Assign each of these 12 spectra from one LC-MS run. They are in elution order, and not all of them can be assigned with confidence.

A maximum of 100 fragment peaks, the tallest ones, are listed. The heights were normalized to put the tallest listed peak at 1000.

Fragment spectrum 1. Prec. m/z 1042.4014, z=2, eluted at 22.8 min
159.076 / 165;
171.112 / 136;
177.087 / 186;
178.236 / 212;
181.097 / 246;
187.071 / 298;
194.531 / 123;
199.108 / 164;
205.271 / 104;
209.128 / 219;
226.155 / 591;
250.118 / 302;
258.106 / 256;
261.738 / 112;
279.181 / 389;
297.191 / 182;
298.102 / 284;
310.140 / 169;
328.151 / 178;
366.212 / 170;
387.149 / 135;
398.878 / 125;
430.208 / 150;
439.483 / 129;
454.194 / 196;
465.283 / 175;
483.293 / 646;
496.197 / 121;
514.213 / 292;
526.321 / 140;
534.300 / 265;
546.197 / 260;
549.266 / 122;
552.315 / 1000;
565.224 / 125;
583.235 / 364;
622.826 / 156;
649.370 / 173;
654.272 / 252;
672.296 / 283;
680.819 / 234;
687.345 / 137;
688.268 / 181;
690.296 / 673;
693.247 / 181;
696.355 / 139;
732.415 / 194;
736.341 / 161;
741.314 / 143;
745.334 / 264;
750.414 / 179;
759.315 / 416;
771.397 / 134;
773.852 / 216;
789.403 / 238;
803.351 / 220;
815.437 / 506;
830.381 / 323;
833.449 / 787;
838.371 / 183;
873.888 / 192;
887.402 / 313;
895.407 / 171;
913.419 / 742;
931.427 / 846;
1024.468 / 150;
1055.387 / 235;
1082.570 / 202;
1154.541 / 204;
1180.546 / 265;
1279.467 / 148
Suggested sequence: KPASVS(ph)PTT(ph)PTS(ph)PTEGEAS
Confidence in the match: 80%
Close rivals: KPASVS(ph)PT(ph)TPTS(ph)PTEGEAS (5%)
Localization is not certain.
Fragment ions for the first candidate:
159.076	y2-H2O
177.087	y2
209.128	b2-NH3
226.155	b2
258.106	internal GEA
279.181	b3-H2O
297.191	b3
310.140	internal PTE-H2O
328.151	internal PTE
366.212	b4-H2O
387.149	internal EGEA
465.283	b5-H2O
483.293	b5
514.213	internal PTEGE
552.315	b6-H3PO4
649.370	b7-H3PO4
690.296	y7
693.247	internal PTS(ph)PTE
750.414	b8-H3PO4
759.315	y8-H3PO4
830.381	b8-H2O
931.427	b9-H3PO4
1055.387	y10

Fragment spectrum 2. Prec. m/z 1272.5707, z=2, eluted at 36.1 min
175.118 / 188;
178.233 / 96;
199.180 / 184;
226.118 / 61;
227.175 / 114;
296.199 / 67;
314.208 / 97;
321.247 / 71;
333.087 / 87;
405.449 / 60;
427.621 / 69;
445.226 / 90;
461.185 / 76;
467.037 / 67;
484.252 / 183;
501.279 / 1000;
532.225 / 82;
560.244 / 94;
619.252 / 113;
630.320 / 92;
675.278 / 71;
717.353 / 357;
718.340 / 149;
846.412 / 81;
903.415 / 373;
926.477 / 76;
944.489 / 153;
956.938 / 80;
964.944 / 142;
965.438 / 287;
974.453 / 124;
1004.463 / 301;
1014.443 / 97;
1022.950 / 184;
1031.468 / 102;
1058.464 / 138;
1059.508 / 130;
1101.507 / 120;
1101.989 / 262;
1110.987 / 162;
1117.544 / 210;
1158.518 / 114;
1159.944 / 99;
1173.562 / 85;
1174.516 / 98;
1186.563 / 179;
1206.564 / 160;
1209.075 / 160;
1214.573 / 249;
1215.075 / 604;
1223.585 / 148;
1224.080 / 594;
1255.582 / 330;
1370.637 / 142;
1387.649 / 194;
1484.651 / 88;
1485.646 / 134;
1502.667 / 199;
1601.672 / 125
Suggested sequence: IISAN(deam)GC(cam)KVDNS(ph)SLTGESEPQTR
Confidence in the match: 90%
Close rivals: -
Matched intensity: 49%
Fragment ions:
175.118	y1
199.180	a2
226.118	internal PQ
227.175	b2
296.199	b3-H2O
314.208	b3
333.087	internal N(deam)GC(cam)
445.226	internal GC(cam)KV
484.252	y4-NH3
501.279	y4
630.320	y5
717.353	y6
903.415	y8
926.477	b9-H2O
944.489	b9
1004.463	y9
1022.950	y18^2
1031.468	y19-H3PO4^2
1059.508	b10
1117.544	y10
1173.562	b11
1186.563	y11-H2O
1223.585	prec-H3PO4^2
1387.649	y13-H3PO4
1485.646	y13
1502.667	y14-H3PO4

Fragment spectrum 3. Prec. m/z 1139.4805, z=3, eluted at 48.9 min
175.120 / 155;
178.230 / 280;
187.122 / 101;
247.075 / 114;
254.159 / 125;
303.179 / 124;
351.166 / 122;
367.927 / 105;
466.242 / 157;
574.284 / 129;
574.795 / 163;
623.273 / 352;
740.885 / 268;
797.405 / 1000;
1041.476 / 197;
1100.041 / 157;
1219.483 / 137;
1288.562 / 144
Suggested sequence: MDNEDKQETQSPTMSPLAS(ph)PPSS(ph)PPHYQR as its M+1 isotope
Confidence in the match: 40%
Close rivals: MDNEDKQETQSPTMS(ph)PLASPPSS(ph)PPHYQR as its M+1 isotope (25%); MDNEDKQETQS(ph)PTMSPLASPPSS(ph)PPHYQR as its M+1 isotope (15%)
Localization is not certain.
Fragment ions for the first candidate:
175.120	y1
247.075	b2
303.179	y2
466.242	y3
574.284	y10-H3PO4^2
623.273	y10^2
797.405	y6
1219.483	b10

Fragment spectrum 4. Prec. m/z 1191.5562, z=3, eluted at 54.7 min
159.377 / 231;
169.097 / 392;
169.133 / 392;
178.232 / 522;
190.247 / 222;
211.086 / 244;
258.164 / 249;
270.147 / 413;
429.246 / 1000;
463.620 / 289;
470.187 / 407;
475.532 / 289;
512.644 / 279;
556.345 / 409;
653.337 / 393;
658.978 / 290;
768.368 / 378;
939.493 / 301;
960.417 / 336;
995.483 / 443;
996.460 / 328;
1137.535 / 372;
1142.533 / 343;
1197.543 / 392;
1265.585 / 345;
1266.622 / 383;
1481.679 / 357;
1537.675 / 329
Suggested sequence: IMPATLGATQAQPESSVGSS(ph)PSQTAVQVDSHPGQK as its M+1 isotope
Confidence in the match: 20%
Close rivals: IMPATLGATQAQPESSVGSSPS(ph)QTAVQVDSHPGQK as its M+1 isotope (5%); IMPATLGATQAQPESSVGSSPSQT(ph)AVQVDSHPGQK as its M+1 isotope (5%); IMPATLGATQAQPESSVGS(ph)SPSQTAVQVDSHPGQK as its M+1 isotope (5%)
Localization is not certain.
Fragment ions for the first candidate:
270.147	internal PAT
429.246	y4
653.337	y6
768.368	y7
995.483	y9
1266.622	y12

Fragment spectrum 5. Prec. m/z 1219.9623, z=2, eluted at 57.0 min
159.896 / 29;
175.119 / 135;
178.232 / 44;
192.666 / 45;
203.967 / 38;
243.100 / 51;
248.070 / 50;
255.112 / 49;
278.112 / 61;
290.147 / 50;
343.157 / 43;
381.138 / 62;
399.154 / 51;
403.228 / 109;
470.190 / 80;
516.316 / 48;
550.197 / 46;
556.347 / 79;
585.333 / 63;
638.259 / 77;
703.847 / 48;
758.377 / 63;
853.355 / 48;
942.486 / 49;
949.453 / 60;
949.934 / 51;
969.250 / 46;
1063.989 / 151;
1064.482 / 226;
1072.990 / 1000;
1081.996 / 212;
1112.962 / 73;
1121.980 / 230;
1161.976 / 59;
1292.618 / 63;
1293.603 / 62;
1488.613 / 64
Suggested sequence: SC(cam)YNLTNPS(ph)DSGRGS(ph)S(ph)LLDR
Confidence in the match: 30%
Close rivals: SC(cam)YNLTNPS(ph)DS(ph)GRGSS(ph)LLDR (25%); SC(cam)YNLTNPSDS(ph)GRGS(ph)S(ph)LLDR (15%); SC(cam)YNLTNPS(ph)DS(ph)GRGS(ph)SLLDR (10%)
Localization is not certain.
Fragment ions for the first candidate:
175.119	y1
248.070	b2
290.147	y2
403.228	y3
516.316	y4
585.333	y5-H3PO4
638.259	b5
853.355	b7
1488.613	y13-H3PO4

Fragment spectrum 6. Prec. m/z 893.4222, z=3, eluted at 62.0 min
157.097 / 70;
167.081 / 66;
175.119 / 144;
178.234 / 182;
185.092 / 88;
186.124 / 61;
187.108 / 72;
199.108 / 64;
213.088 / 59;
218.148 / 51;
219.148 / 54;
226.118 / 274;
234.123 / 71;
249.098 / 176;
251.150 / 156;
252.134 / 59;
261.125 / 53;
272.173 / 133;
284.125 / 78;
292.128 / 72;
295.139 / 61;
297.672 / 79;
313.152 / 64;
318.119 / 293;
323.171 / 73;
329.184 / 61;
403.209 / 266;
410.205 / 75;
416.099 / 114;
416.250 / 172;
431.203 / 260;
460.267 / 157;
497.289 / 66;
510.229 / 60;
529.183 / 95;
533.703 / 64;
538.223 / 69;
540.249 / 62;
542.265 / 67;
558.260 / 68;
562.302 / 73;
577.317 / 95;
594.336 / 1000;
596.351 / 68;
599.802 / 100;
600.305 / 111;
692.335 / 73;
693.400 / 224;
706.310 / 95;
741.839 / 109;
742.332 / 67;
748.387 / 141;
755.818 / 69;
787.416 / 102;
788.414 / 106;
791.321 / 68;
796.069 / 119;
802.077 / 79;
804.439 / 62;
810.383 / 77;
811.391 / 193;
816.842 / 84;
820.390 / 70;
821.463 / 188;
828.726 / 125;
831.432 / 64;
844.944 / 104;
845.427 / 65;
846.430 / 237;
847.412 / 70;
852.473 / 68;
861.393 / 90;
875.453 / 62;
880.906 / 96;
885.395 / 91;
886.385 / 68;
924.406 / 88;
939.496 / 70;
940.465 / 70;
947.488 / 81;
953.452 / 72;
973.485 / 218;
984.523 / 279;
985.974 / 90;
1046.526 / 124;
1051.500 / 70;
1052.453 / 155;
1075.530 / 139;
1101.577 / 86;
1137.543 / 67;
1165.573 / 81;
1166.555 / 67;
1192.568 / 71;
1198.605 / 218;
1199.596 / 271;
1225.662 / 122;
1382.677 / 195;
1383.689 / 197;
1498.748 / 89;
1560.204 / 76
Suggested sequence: LHLES(ph)PQPSPQPSPQGAGNVDVWR as its M+2 isotope
Confidence in the match: 80%
Close rivals: LHLESPQPS(ph)PQPSPQGAGNVDVWR as its M+2 isotope (15%)
Localization is not certain.
Fragment ions for the first candidate:
175.119	y1
251.150	b2
460.267	y3
542.265	y10-H2O^2
558.260	y4-NH3
562.302	b5-H3PO4
599.802	y11^2
600.305	y11^2 M+1
787.416	b7-H3PO4
788.414	y6
845.427	y7
846.430	y7 M+1
880.906	b16^2
885.395	b7
973.485	y9
1051.500	b20^2
1052.453	b9-NH3
1198.605	y11
1382.677	y13
1383.689	y13 M+1

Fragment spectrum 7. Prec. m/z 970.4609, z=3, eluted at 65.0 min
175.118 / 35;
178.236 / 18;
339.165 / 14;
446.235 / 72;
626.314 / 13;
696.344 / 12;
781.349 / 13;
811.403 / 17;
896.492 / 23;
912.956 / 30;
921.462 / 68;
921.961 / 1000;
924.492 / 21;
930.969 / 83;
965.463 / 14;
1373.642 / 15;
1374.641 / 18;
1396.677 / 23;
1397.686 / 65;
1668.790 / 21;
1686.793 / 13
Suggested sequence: YPITQS(ph)RPGC(cam)YGDRSSLPGVRSYGR
Confidence in the match: 20%
Close rivals: NAT(ph)WFVVQLTVSPEVHQSNVAWC(cam)R as its M+1 isotope (10%); NATWFVVQLTVS(ph)PEVHQSNVAWC(cam)R as its M+1 isotope (10%); NATWFVVQLT(ph)VSPEVHQSNVAWC(cam)R as its M+1 isotope (10%)
Fragment ions for the first candidate:
175.118	y1
446.235	y8^2
1373.642	y24^2

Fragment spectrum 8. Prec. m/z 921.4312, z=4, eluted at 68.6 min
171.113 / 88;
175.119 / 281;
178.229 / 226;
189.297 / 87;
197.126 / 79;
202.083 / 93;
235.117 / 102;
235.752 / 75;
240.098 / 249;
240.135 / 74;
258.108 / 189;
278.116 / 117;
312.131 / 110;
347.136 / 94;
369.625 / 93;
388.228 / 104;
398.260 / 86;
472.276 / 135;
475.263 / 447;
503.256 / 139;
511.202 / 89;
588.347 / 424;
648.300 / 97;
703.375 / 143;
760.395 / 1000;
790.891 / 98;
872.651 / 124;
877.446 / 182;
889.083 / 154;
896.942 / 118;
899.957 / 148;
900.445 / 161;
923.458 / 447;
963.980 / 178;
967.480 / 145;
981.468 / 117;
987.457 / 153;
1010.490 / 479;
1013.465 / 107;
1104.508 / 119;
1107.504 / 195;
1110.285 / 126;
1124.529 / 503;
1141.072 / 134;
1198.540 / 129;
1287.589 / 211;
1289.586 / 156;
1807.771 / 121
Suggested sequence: TSSLPGYGKN(deam)GLHRPVS(ph)TDFAQYNSYGDISGGVR as its M+1 isotope
Confidence in the match: 35%
Close rivals: TS(ph)SLPGYGKNGLHRPVSTDFAQYNSYGDISGGVR as its M+2 isotope (15%); T(ph)SSLPGYGKNGLHRPVSTDFAQYNSYGDISGGVR as its M+2 isotope (10%); TSS(ph)LPGYGKNGLHRPVSTDFAQYNSYGDISGGVR as its M+2 isotope (10%)
Fragment ions for the first candidate:
171.113	internal GL
175.119	y1
202.083	internal NS
258.108	b3-H2O
278.116	internal YN
388.228	y4
475.263	y5
588.347	y6
703.375	y7
760.395	y8
923.458	y9
1010.490	y10
1107.504	y11-NH3
1124.529	y11
1287.589	y12

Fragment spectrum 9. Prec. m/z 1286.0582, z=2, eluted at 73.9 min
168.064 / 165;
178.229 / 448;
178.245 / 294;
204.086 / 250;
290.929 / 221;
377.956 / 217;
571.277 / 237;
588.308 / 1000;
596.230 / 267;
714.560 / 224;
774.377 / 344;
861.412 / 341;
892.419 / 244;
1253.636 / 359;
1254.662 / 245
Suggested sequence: ATETAEEEDDQPLS(ph)LSWPTNTR as its M+1 isotope
Confidence in the match: 40%
Close rivals: ATET(ph)AEEEDDQPLSLSWPTNTR as its M+1 isotope (10%); AT(ph)ETAEEEDDQPLSLSWPTNTR as its M+1 isotope (10%)
Localization is not certain.
Fragment ions for the first candidate:
571.277	y5-NH3
588.308	y5
774.377	y6
861.412	y7

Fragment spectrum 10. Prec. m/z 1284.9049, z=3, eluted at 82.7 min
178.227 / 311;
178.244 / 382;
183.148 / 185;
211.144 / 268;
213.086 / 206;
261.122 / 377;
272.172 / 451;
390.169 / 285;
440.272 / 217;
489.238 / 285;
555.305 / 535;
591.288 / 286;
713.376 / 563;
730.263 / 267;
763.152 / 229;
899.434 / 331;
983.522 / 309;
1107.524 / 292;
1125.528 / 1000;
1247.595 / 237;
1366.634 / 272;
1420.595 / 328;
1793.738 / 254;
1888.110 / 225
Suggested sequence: GSKETAAQPLPLYDTPYEPEDEGAS(ph)PEGEGTPWPR as its M+1 isotope
Confidence in the match: 60%
Close rivals: -
Fragment ions:
183.148	internal PL-CO
211.144	internal PL
261.122	internal PY
272.172	y2
390.169	internal PYE
489.238	internal PLYD
555.305	y4
713.376	y6
899.434	y8
983.522	b10
1107.524	y10-H2O
1125.528	y10
1420.595	y13

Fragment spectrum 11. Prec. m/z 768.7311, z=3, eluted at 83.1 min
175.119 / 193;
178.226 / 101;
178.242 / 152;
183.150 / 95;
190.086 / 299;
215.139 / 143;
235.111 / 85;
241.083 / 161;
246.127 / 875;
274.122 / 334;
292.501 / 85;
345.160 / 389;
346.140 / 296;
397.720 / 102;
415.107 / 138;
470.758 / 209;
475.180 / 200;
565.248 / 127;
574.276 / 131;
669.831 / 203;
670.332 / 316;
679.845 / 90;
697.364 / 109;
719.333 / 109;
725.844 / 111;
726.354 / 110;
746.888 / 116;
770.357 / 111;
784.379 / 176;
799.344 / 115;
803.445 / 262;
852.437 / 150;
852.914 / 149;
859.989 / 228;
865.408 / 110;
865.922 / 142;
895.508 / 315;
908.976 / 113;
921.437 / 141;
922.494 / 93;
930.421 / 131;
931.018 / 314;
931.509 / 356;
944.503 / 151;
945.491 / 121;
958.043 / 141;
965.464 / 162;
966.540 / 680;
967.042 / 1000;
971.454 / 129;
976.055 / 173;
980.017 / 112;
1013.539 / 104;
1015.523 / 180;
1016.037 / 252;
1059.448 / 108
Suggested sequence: C(cam)LAAALIVLTESGRS(ph)AHQVAR as its M+1 isotope
Confidence in the match: 45%
Close rivals: C(cam)LAAALIVLTES(ph)GRSAHQVAR as its M+1 isotope (30%); C(cam)LAAALIVLT(ph)ESGRSAHQVAR as its M+1 isotope (15%)
Localization is not certain.
Fragment ions for the first candidate:
175.119	y1
215.139	internal LT
246.127	a2
274.122	b2
345.160	b3
697.364	y13-H3PO4^2
803.445	y15-H3PO4^2
852.437	y15^2
859.989	y16-H3PO4^2
895.508	y17-H3PO4^2
908.976	y16^2
931.018	y18-H3PO4^2
944.503	y17^2
966.540	y19-H3PO4^2
967.042	y19-H3PO4^2 M+1
980.017	y18^2
1015.523	y19^2
1016.037	b20-H3PO4^2

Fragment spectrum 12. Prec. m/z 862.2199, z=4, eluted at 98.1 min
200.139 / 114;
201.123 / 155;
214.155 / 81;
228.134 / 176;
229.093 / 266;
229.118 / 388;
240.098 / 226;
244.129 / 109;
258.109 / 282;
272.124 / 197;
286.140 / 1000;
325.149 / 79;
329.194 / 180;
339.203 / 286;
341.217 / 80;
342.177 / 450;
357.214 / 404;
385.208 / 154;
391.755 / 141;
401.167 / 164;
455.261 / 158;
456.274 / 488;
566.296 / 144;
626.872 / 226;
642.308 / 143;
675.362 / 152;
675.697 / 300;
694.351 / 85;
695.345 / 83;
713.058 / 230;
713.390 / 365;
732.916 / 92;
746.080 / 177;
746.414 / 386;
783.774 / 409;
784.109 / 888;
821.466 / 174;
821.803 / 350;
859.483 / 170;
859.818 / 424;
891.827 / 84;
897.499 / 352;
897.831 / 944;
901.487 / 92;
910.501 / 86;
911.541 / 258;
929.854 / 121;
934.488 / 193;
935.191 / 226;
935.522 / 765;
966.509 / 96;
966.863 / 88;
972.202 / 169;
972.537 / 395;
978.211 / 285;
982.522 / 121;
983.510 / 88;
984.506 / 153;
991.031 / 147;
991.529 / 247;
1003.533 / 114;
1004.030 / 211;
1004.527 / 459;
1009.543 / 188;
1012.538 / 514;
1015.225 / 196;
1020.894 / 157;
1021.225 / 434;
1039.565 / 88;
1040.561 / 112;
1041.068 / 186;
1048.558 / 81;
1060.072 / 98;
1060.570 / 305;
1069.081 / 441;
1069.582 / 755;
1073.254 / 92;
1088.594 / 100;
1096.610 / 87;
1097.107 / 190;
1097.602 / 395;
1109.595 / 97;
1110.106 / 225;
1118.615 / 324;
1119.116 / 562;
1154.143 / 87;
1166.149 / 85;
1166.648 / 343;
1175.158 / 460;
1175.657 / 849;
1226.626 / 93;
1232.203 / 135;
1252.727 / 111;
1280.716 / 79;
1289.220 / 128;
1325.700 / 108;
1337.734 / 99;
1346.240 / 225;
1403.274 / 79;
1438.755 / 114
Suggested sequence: IDGVEQLNN(deam)ILVIGMTNRPDLIDEALLRPGR
Confidence in the match: 40%
Close rivals: IDGVEQLNNILVIGMTN(deam)RPDLIDEALLRPGR (10%); IDGVEQLN(deam)NILVIGMTNRPDLIDEALLRPGR (5%)
Localization is not certain.
Fragment ions for the first candidate:
200.139	internal LN-CO
201.123	a2
228.134	internal LN
229.118	b2
240.098	internal EQ-H2O
258.109	internal EQ
272.124	internal DGV
286.140	b3
329.194	y3
357.214	a4
385.208	b4
391.755	y7^2
401.167	internal DGVE
456.274	y8^2
626.872	y11^2
642.308	b6
675.362	y18^3
675.697	y18^3 M+1
713.058	y19^3
713.390	y19^3 M+1
732.916	y13^2
746.080	y20^3
746.414	y20^3 M+1
783.774	y21^3
784.109	y21^3 M+1
821.466	y22^3
821.803	y22^3 M+1
859.818	y23^3
897.831	y24^3
911.541	y8
935.522	y25^3
978.211	y26^3
982.522	b18-H2O^2
991.529	b18^2
1003.533	y18-H2O^2
1004.030	y18-NH3^2
1004.527	y18-NH3^2 M+1
1009.543	y9-NH3
1012.538	y18^2
1021.225	y27^3
1060.072	y19-H2O^2
1060.570	y19-NH3^2
1069.081	y19^2
1069.582	y19^2 M+1
1073.254	y29^3
1110.106	y20-NH3^2
1118.615	y20^2
1119.116	y20^2 M+1
1166.149	y21-H2O^2
1166.648	y21-NH3^2
1175.158	y21^2
1175.657	y21^2 M+1
1252.727	y11
1280.716	y23-NH3^2
1289.220	y23^2
1337.734	y24-NH3^2
1346.240	y24^2

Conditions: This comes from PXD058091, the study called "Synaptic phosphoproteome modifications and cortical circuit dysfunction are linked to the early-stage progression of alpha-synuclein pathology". Organism(s): Mus musculus. The sample: strain: C57; material: sensorimotor cortex homogenate; treatment: alpha-synuclein preformed fibrils; time: 3 months post-injection; extract: phosphopeptide enrichment (PolyMAC). Protease: trypsin. Measured on Orbitrap Fusion Lumos (HCD).